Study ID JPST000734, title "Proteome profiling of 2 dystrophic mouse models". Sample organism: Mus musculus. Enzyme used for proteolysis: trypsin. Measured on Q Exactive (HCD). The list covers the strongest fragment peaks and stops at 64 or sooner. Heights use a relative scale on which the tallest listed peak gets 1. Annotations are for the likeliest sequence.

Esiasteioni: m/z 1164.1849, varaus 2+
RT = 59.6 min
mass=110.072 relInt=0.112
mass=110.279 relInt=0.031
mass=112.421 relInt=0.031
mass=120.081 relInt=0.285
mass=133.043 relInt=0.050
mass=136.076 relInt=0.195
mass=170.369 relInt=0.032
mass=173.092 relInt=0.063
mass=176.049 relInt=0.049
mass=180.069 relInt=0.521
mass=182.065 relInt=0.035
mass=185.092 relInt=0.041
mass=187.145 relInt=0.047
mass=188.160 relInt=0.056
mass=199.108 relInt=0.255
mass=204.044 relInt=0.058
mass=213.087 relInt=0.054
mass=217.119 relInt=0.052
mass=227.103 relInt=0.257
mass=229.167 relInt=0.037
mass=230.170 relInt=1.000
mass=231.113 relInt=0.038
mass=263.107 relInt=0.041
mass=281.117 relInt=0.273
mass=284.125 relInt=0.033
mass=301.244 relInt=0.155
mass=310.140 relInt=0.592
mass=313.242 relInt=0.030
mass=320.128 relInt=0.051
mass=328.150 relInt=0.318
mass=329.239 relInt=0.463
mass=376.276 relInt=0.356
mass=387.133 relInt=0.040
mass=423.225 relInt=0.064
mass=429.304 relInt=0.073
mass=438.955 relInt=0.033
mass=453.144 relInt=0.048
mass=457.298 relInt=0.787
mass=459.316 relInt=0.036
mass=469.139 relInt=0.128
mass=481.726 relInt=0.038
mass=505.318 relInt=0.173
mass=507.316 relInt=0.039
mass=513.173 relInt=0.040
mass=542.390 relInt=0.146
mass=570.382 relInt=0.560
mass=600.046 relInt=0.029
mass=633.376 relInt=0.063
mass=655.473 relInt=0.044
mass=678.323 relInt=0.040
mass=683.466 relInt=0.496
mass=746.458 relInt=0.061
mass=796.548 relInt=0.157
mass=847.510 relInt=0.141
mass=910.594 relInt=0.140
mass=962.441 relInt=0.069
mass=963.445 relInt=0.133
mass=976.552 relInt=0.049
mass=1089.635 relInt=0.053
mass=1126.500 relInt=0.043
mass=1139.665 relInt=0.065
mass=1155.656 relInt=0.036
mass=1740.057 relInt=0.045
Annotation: 376.276 -> y1, 505.318 -> y2, 633.376 -> y3, 746.458 -> y4, 847.510 -> y5, 976.552 -> y6, 1089.635 -> y7, 329.239 -> b1, 457.298 -> b2, 570.382 -> b3, 683.466 -> b4, 796.548 -> b5, 910.594 -> b6, 1139.665 -> b9, 301.244 -> a1, 429.304 -> a2, 542.390 -> a3, 655.473 -> a4, 230.170 -> tag ion
Match: [+229.1629]-VQLLLNGGDVLETLQEK[+229.1629] (prob. 0.99)
Chemical formula: C98[13C]8H181N23[15N]2O32 | Cleavages seen: 14 of 16 | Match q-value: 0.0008 | Precursor neutral mass: 2326.355 Da